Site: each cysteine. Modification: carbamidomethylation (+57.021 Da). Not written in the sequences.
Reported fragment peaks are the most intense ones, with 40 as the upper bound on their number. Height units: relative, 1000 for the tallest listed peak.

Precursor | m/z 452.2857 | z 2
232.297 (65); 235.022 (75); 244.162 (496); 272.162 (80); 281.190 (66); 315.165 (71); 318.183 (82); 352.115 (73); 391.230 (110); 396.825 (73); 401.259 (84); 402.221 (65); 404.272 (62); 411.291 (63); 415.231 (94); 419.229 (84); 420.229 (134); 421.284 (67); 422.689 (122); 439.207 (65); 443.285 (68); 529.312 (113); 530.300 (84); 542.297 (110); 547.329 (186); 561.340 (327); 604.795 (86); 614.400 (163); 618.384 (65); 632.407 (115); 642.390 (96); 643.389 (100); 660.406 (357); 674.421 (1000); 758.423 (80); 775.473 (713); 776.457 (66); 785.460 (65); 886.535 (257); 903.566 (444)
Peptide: KTIGFLPK
Est. probability: 0.99
Not ruled out: none found
Modified residues: none | Elemental formula: C44H74N10O10 | Monoisotopic mass: 902.5589 Da | Intensity explained: 66% | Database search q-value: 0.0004 | Observed mass: 902.557 Da | Stretches of unproven order: G4-F5, P7-K8
Fragment annotation: 674.421 (y6), 775.473 (y7), 244.162 (y2), 903.566 (p), 660.406 (b6), 561.340 (y5), 547.329 (b5), 529.312 (b5-H2O), 643.389 (b6-NH3), 642.390 (b6-H2O), 415.231 (GFLP internal), 419.229 (TIGF internal), 530.300 (b5-NH3), 318.183 (IGF internal), 272.162 (TIG internal), 443.285 (p-H2O++)

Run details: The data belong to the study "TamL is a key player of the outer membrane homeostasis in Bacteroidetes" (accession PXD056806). The sample derives from Flavobacterium johnsoniae. Sample details: medium: CYE medium. The sample was digested using trypsin. Spectra from timsTOF Pro.